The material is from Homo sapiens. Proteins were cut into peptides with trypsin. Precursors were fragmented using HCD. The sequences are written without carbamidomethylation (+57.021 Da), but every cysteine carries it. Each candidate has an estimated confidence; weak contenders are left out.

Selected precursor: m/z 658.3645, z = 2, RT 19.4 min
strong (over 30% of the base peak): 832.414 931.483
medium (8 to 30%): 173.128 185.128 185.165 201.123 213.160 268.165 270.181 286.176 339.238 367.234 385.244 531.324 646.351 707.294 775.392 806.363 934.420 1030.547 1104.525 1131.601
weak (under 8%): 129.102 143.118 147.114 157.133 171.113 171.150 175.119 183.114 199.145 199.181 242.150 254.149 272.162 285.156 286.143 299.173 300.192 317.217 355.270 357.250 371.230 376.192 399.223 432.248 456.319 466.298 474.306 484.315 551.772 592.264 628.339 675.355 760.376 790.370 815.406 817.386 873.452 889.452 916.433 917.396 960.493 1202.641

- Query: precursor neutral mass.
  (m/z − 1.00728) × 2 = 1314.714 Da.

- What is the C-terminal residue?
  Residue: arginine (R).

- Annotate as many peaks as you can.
  832.414 y8, 931.483 y9, 646.351 y6, 531.324 y5, 268.165 b3-H2O, 367.234 b4-H2O, 286.176 b3, 775.392 y7, 185.128 b2, 1030.547 y10, 201.123 int TV, 1131.601 y11, 173.128 int TV-CO, 385.244 b4, 175.119 y1, 157.133 a2, 300.192 int TVV, 357.250 a4, 484.315 b5, 466.298 b5-H2O, 254.149 int ATV-H2O, 371.230 int ATVV, 171.150 int VV-CO, 272.162 int ATV, 456.319 a5, 628.339 y6-H2O, 183.114 int TV-H2O, 474.306 y4, 1202.641 y12, 199.145 int VV

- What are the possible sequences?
  LATVVGEN[Deamidated]GSVLR (confidence 0.99)
Another precursor seems to contribute: VLGIQVDTDGSGR (2+), giving 213.160 b2, 270.181 b3, 376.192 y4, 592.264 y6, 707.294 y7, 806.363 y8, 934.420 y9, 1104.525 y11